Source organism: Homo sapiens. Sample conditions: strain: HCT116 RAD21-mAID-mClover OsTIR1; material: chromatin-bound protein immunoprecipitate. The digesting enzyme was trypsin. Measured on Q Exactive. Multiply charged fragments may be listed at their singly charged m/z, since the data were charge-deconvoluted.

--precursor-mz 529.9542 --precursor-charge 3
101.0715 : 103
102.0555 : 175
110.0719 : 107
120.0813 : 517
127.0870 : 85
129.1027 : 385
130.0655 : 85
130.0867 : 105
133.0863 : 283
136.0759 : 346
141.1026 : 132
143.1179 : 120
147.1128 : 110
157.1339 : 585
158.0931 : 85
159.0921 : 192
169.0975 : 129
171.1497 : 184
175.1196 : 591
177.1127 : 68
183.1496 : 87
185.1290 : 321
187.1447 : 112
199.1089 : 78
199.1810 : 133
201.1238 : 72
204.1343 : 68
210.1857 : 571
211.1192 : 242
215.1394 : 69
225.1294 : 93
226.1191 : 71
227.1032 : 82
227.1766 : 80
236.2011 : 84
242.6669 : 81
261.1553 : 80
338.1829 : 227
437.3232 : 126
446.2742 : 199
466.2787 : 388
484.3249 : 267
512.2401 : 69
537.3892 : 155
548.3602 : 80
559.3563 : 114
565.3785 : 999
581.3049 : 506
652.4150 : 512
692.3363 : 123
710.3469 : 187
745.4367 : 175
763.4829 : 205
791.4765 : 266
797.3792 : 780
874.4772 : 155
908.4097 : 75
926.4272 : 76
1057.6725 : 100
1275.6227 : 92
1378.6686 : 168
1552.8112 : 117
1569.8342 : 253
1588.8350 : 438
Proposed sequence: ILKEAVHSGSAYQGK
Estimated confidence: fairly high
Also possible: n/a
Mods: none
Elemental formula: C70H114N20O22
Precursor error: -0.6 ppm
Backbone bonds with an ion: 5 of 14
Species: Homo sapiens
Order taken from the database: K3-H7, G9-Q13
Explained peaks: 797.3792 = y8, 129.1027 = y1-H2O, 136.0759 = immonium Y, 791.4765 = b7, 763.4829 = a7, 710.3469 = y7, 102.0555 = immonium E, 199.1810 = a2, 692.3363 = y7-H2O, 147.1128 = y1, 110.0719 = immonium H, 130.0867 = y1-NH3, 101.0715 = immonium Q, 227.1766 = b2, 204.1343 = y2